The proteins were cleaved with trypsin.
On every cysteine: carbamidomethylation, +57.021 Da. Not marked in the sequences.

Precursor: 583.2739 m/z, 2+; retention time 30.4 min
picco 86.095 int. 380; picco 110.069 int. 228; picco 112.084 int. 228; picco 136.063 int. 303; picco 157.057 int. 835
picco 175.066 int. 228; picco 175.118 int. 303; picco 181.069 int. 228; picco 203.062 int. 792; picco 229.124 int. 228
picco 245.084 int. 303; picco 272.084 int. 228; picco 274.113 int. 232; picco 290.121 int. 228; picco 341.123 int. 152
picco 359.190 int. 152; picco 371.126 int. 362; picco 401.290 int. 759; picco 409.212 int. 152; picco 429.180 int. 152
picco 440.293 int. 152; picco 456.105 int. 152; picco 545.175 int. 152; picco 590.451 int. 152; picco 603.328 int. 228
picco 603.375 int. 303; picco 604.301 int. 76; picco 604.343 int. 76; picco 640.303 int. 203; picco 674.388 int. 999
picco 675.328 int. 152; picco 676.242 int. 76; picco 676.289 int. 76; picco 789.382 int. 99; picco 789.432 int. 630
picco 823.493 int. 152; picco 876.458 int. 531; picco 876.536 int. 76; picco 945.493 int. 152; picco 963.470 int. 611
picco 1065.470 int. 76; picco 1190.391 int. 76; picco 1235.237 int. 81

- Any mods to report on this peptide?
  No modifications to list.

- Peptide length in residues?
  11 residues in total.

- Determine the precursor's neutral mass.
  Neutral mass = 2 × (m/z − 1.00728) = 1164.533 Da.

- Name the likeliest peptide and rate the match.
  1) SDSSDASDLLR	confident

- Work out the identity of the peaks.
  175.118 (y1), 401.290 (y3), 603.328 (y5), 674.388 (y6), 789.432 (y7), 876.458 (y8), 963.470 (y9), 203.062 (b2), 945.493 (y9-H2O), 272.084 (b3-H2O), 545.175 (b6-H2O), 175.066 (a2), 86.095 (immonium L/I)